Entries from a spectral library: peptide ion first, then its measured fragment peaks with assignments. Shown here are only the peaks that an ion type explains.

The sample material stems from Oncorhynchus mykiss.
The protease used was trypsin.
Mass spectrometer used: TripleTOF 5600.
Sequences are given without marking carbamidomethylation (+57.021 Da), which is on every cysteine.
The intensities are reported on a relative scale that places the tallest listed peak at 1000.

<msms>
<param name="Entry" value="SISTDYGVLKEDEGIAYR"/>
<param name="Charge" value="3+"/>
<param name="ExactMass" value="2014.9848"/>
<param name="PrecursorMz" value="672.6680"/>
<data>
  <ion mass="201.123" h="498" annotation="b2"/>
  <ion mass="286.101" h="355" annotation="int STD-18"/>
  <ion mass="288.155" h="102" annotation="b3"/>
  <ion mass="304.112" h="448" annotation="int STD"/>
  <ion mass="320.160" h="123" annotation="int YGV"/>
  <ion mass="321.157" h="214" annotation="y2-17"/>
  <ion mass="336.118" h="307" annotation="int DYG"/>
  <ion mass="338.182" h="145" annotation="y2"/>
  <ion mass="392.191" h="91" annotation="y3-17"/>
  <ion mass="409.218" h="521" annotation="y3"/>
  <ion mass="435.188" h="116" annotation="int DYGV"/>
  <ion mass="437.166" h="104" annotation="int TDYG"/>
  <ion mass="522.300" h="79" annotation="y4"/>
  <ion mass="579.323" h="691" annotation="y5"/>
  <ion mass="708.364" h="790" annotation="y6"/>
  <ion mass="756.887" h="101" annotation="y13^2"/>
  <ion mass="823.387" h="548" annotation="b8"/>
  <ion mass="908.438" h="190" annotation="y16^2"/>
  <ion mass="934.429" h="108" annotation="y8-18"/>
  <ion mass="952.435" h="1000" annotation="y8"/>
  <ion mass="1080.533" h="652" annotation="y9"/>
  <ion mass="1193.612" h="607" annotation="b11"/>
  <ion mass="1292.679" h="94" annotation="y11"/>
  <ion mass="1349.700" h="200" annotation="y12"/>
  <ion mass="1798.844" h="131" annotation="y16-17"/>
</data>
</msms>
Probability: 99%

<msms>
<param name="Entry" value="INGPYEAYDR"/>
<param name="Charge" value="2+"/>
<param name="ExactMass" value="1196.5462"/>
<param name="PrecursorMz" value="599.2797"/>
<data>
  <ion mass="211.104" h="140" annotation="b2-17"/>
  <ion mass="228.135" h="247" annotation="b2"/>
  <ion mass="290.145" h="140" annotation="y2"/>
  <ion mass="457.208" h="316" annotation="y7^2"/>
  <ion mass="524.249" h="677" annotation="y4"/>
  <ion mass="590.771" h="174" annotation="parent-17^2"/>
  <ion mass="653.290" h="733" annotation="y5"/>
  <ion mass="816.351" h="351" annotation="y6"/>
  <ion mass="913.395" h="356" annotation="y7"/>
  <ion mass="970.425" h="1000" annotation="y8"/>
  <ion mass="1067.447" h="489" annotation="y9-17"/>
  <ion mass="1084.465" h="737" annotation="y9"/>
</data>
</msms>
Probability: 99%

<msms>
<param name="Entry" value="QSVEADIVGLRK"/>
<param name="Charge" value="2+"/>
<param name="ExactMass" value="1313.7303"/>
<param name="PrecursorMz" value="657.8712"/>
<data>
  <ion mass="216.100" h="76" annotation="b2"/>
  <ion mass="229.121" h="56" annotation="int VE"/>
  <ion mass="297.155" h="229" annotation="b3-18"/>
  <ion mass="298.140" h="114" annotation="b3-17"/>
  <ion mass="426.205" h="134" annotation="b4-18"/>
  <ion mass="427.181" h="75" annotation="b4-17"/>
  <ion mass="436.266" h="76" annotation="y8^2"/>
  <ion mass="456.294" h="95" annotation="y4-17"/>
  <ion mass="473.317" h="172" annotation="y4"/>
  <ion mass="498.218" h="76" annotation="b5-17"/>
  <ion mass="572.385" h="324" annotation="y5"/>
  <ion mass="612.262" h="133" annotation="b6-18"/>
  <ion mass="648.869" h="922" annotation="parent-18^2"/>
  <ion mass="649.359" h="923" annotation="parent-17^2"/>
  <ion mass="685.472" h="441" annotation="y6"/>
  <ion mass="800.494" h="445" annotation="y7"/>
  <ion mass="871.540" h="575" annotation="y8"/>
  <ion mass="1000.582" h="1000" annotation="y9"/>
  <ion mass="1099.659" h="476" annotation="y10"/>
  <ion mass="1151.593" h="38" annotation="b11-17"/>
  <ion mass="1186.686" h="234" annotation="y11"/>
  <ion mass="1314.740" h="465" annotation="parent"/>
</data>
</msms>
Probability: 99%

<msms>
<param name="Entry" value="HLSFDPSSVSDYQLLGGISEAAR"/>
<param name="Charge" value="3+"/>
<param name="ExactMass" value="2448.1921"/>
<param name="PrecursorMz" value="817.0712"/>
<data>
  <ion mass="223.155" h="48" annotation="a2"/>
  <ion mass="235.107" h="48" annotation="int SF"/>
  <ion mass="243.133" h="80" annotation="b4^2"/>
  <ion mass="251.146" h="97" annotation="b2"/>
  <ion mass="292.129" h="71" annotation="int YQ"/>
  <ion mass="428.217" h="48" annotation="y4-18"/>
  <ion mass="533.268" h="147" annotation="y5"/>
  <ion mass="600.276" h="276" annotation="b5"/>
  <ion mass="646.350" h="65" annotation="y6"/>
  <ion mass="703.384" h="163" annotation="y7"/>
  <ion mass="760.397" h="1000" annotation="y8"/>
  <ion mass="873.481" h="431" annotation="y9"/>
  <ion mass="925.464" h="49" annotation="y18^2"/>
  <ion mass="942.461" h="64" annotation="a9"/>
  <ion mass="952.448" h="65" annotation="b9-18"/>
  <ion mass="970.451" h="112" annotation="b9"/>
  <ion mass="1172.523" h="456" annotation="b11"/>
  <ion mass="1463.637" h="147" annotation="b13"/>
  <ion mass="1479.729" h="49" annotation="y14"/>
</data>
</msms>
Probability: 99%